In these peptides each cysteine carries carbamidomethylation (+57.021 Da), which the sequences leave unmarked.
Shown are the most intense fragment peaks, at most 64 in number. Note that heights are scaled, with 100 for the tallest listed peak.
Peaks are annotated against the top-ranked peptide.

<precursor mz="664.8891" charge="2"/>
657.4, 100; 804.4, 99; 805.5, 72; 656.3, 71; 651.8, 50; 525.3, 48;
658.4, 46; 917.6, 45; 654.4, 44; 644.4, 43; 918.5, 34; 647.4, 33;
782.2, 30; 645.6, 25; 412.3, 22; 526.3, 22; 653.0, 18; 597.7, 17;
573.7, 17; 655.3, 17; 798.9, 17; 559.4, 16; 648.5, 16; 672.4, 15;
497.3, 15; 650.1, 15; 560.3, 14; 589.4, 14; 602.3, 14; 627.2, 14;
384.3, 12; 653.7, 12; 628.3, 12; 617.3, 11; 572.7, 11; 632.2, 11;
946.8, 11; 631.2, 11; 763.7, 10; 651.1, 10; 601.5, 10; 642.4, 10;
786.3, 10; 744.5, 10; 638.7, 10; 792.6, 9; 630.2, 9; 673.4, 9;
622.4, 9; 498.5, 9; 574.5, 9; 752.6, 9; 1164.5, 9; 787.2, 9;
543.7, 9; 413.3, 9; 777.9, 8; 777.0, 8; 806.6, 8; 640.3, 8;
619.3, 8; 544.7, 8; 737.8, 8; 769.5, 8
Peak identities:
657.4: y6
804.4: y7
917.6: y8
412.3: b5
525.3: b6
672.4: b7
769.5: b8
640.3: y6-NH3
654.4: b7-H2O
384.3: a5 or y3-H2O
656.3: precursor-H2O++
413.3: b5 M+1
526.3: b6 M+1
655.3: b7-H2O M+1
658.4: y6 M+1
Ranking:
1. ALGGLLFPASNLR (prob. 0.99)
Precursor error: +1.8 ppm
Share of listed intensity explained: 43%
Protein match: Sex hormone-binding globulin (SHBG, P04278)
Protein positions: 171-183
Organism: Homo sapiens
Neutral mass: 1327.764 Da
Specificity: one end was not made by the enzyme
Stretches of unproven order: A1-L5, A9-R13

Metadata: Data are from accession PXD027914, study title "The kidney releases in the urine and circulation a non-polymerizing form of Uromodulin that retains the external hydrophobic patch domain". The sample derives from Homo sapiens. Conditions of this sample: method: Orbitrap Fusion Lumos, trypsin digest, CID. The peptides come from proteins digested with trypsin. Fragmentation by CID. MS2 resolution: low (0.5 m/z tolerance).